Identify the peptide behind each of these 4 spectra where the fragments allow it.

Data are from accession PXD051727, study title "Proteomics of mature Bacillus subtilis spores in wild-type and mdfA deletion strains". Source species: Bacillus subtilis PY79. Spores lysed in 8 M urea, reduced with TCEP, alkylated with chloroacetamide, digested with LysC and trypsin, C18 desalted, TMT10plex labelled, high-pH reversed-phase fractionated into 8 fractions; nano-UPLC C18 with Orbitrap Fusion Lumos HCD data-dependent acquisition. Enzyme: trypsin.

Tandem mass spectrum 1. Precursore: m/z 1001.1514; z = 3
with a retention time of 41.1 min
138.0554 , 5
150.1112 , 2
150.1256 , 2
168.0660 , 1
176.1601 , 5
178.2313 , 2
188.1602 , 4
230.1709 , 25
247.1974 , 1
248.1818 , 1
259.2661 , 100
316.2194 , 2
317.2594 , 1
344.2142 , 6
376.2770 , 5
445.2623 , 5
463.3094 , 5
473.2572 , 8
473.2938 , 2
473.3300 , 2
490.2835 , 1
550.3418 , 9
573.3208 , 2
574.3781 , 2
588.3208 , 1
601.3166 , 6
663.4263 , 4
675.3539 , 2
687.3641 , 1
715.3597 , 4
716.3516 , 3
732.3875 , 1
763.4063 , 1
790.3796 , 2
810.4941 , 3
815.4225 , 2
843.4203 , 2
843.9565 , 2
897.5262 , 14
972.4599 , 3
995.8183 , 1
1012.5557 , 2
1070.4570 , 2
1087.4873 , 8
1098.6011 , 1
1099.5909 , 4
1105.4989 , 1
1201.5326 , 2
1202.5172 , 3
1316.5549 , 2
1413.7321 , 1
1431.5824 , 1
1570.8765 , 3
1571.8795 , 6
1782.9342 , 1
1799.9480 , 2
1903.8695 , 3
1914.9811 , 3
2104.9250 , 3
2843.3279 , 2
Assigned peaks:
- 230.1709: cleaved tag
- 316.2194: a1
- 344.2142: b1
- 376.2770: y1
- 445.2623: a2
- 463.3094: y2
- 473.2572: b2
- 550.3418: y3
- 573.3208: a3
- 588.3208: internal DK(+229.16)D
- 601.3166: b3
- 663.4263: y4
- 675.3539: internal DK(+229.16)DS
- 687.3641: a4
- 715.3597: b4
- 810.4941: y5
- 815.4225: a5
- 843.4203: b5
- 897.5262: y6
- 972.4599: b6
- 1070.4570: b7-NH3
- 1087.4873: b7
- 1098.6011: y8
- 1202.5172: b8
- 1316.5549: b9
- 1431.5824: b10
- 1570.8765: y10
- 1782.9342: y12-NH3
- 1799.9480: y12
- 1903.8695: b12
- 1914.9811: y13
Best match: (+229.16)-NEQNQEDN(+0.98)NDK(+229.16)DSNSFISSK(+229.16), fair, 75%; (+229.16)-NEQNQEDNN(+0.98)DK(+229.16)DSNSFISSK(+229.16), speculative, 15%; (+229.16)-NEQNQEDNNDK(+229.16)DSN(+0.98)SFISSK(+229.16), speculative, 5%
Too few site-determining ions to place the modification firmly.

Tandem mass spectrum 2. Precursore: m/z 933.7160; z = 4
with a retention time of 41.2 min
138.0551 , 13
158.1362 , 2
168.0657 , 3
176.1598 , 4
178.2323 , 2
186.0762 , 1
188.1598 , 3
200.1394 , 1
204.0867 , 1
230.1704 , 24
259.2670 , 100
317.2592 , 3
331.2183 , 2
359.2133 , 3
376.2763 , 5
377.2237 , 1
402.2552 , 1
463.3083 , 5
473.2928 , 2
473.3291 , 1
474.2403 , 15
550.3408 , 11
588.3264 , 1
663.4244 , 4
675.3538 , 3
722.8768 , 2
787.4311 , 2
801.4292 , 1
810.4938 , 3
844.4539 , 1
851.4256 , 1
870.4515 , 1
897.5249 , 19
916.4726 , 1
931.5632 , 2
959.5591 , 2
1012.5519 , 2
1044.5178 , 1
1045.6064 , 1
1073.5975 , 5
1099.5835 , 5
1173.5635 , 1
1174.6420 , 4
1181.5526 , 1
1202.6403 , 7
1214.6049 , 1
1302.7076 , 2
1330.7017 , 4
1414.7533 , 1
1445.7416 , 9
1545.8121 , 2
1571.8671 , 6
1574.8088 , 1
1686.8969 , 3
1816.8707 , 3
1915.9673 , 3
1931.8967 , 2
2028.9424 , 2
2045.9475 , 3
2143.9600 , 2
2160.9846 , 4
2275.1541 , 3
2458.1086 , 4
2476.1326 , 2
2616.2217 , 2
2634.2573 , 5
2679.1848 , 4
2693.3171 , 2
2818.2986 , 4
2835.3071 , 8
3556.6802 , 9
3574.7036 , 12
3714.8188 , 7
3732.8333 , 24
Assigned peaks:
- 230.1704: cleaved tag
- 331.2183: a1
- 359.2133: b1
- 376.2763: y1
- 463.3083: y2
- 474.2403: b2
- 550.3408: y3
- 663.4244: y4
- 675.3538: internal DK(+229.16)DS
- 722.8768: b8^2
- 810.4938: y5
- 851.4256: b10^2
- 897.5249: y6
- 931.5632: a4
- 959.5591: b4
- 1012.5519: y7
- 1045.6064: a5
- 1073.5975: b5
- 1099.5835: y8
- 1174.6420: a6
- 1202.6403: b6
- 1214.6049: y9
- 1302.7076: a7
- 1330.7017: b7
- 1571.8671: y10
- 1686.8969: y11
- 1816.8707: b11
- 1915.9673: y13
- 1931.8967: b12
- 2045.9475: b13
- 2143.9600: b14-NH3
- 2160.9846: b14
- 2616.2217: b16-NH3
- 2818.2986: b18-NH3
- 2835.3071: b18
Best match: (+229.16)-EDQK(+229.16)NEQNQEDN(+0.98)NDK(+229.16)DSN(+0.98)SFISSK(+229.16), fair, 75%; (+229.16)-EDQK(+229.16)NEQNQEDNN(+0.98)DK(+229.16)DSN(+0.98)SFISSK(+229.16), speculative, 20%
Too few site-determining ions to place the modification firmly.

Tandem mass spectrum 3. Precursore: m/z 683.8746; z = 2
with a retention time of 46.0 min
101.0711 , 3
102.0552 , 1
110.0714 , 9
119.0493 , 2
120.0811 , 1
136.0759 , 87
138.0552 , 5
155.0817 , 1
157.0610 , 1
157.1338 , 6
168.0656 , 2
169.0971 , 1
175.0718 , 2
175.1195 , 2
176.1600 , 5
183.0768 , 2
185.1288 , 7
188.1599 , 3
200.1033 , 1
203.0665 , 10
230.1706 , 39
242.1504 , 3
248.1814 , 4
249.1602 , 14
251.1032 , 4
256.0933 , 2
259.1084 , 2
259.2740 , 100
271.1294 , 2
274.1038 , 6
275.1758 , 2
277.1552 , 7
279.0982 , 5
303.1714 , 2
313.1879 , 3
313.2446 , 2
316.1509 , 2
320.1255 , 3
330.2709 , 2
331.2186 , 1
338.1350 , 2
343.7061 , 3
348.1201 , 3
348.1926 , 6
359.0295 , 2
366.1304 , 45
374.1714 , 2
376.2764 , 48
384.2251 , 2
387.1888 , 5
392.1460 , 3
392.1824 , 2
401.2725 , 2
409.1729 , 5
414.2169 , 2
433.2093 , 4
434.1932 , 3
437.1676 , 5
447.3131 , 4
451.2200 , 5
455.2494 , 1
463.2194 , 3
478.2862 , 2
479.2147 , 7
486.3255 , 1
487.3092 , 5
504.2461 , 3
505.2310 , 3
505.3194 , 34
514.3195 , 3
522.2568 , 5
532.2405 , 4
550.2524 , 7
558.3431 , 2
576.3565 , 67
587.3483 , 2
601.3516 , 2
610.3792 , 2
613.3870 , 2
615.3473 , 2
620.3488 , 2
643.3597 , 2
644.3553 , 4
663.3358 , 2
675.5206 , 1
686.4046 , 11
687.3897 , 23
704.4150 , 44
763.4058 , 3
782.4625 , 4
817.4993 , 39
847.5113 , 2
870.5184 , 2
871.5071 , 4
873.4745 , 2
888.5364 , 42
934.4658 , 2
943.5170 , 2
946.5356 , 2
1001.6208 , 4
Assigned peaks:
- 101.0711: imm Q
- 102.0552: imm E
- 136.0759: imm Y
- 157.1338: internal IA-CO
- 175.0718: a2
- 185.1288: internal IA
- 200.1033: internal QA
- 203.0665: b2
- 230.1706: cleaved tag
- 242.1504: internal LQ
- 249.1602: internal YI-CO
- 251.1032: internal DY-CO
- 277.1552: internal YI
- 279.0982: internal DY
- 313.1879: internal ALQ
- 338.1350: a3
- 348.1201: b3-H2O
- 348.1926: internal YIA
- 366.1304: b3
- 376.2764: y1
- 384.2251: internal ALQA
- 392.1824: internal DYI
- 451.2200: a4
- 463.2194: internal DYIA
- 479.2147: b4
- 487.3092: y2-H2O
- 505.3194: y2
- 522.2568: a5
- 532.2405: b5-H2O
- 550.2524: b5
- 558.3431: y3-H2O
- 576.3565: y3
- 663.3358: b6
- 686.4046: y4-H2O
- 687.3897: y4-NH3
- 704.4150: y4
- 817.4993: y5
- 870.5184: y6-H2O
- 871.5071: y6-NH3
- 888.5364: y6
- 1001.6208: y7
Best match: SDYIALQAEK(+229.16), firm, 99%
Mods: a TMT 6/10/11-plex tag on K10
Chemical formula: C58[13C]4H100N13[15N]O20
Mass error: +0.3 ppm
Matched intensity: 71%
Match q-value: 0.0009

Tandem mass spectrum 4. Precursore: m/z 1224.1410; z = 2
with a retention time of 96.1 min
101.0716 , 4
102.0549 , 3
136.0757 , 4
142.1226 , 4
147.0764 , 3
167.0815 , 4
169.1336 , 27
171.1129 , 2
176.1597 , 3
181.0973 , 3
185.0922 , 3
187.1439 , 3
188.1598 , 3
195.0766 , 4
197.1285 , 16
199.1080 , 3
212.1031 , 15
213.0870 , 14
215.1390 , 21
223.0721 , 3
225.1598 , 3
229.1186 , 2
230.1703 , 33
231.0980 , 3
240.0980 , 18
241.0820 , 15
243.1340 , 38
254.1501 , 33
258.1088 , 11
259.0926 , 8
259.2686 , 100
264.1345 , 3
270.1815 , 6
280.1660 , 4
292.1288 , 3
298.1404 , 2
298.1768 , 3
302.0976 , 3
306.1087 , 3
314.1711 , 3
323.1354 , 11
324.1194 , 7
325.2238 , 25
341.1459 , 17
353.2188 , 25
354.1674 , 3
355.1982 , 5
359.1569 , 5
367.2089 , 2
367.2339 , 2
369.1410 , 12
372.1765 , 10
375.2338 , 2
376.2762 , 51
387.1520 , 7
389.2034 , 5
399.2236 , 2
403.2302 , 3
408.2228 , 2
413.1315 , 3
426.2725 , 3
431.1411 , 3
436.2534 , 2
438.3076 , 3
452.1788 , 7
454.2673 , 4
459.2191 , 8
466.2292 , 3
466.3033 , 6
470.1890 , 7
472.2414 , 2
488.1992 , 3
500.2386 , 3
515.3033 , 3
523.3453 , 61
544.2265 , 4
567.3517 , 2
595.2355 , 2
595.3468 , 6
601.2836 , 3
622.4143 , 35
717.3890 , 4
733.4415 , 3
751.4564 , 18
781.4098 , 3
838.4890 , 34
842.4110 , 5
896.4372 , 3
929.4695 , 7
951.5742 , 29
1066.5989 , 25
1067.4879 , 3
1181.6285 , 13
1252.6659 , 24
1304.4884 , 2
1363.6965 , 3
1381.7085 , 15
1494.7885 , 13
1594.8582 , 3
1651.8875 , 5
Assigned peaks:
- 101.0716: imm Q
- 102.0549: imm E
- 215.1390: a2
- 230.1703: cleaved tag
- 243.1340: b2
- 254.1501: internal PVG
- 270.1815: internal GVL
- 280.1660: internal TPV-H2O
- 298.1768: internal TPV
- 302.0976: internal ADD
- 314.1711: internal LEA
- 341.1459: internal EQT-H2O
- 353.2188: internal PVGV
- 354.1674: b3-H2O
- 355.1982: internal TPVG
- 359.1569: internal EQT
- 369.1410: internal EEQ-H2O
- 372.1765: b3
- 376.2762: y1
- 387.1520: internal EEQ
- 399.2236: internal GVLE
- 431.1411: internal EADD
- 466.3033: internal PVGVL
- 472.2414: a4
- 488.1992: internal EEQT
- 500.2386: b4
- 523.3453: y2
- 595.3468: internal PVGVLE
- 601.2836: b5
- 622.4143: y3
- 733.4415: y4-H2O
- 751.4564: y4
- 838.4890: y5
- 951.5742: y6
- 1181.6285: y8
- 1252.6659: y9
- 1494.7885: y11
Best match: IEEQTPVGVLEADDLSEVFK(+229.16), firm, 99%
Mods: a TMT 6/10/11-plex tag on K20
Chemical formula: C106[13C]4H176N23[15N]O38
Mass error: -0.3 ppm
Matched intensity: 53%
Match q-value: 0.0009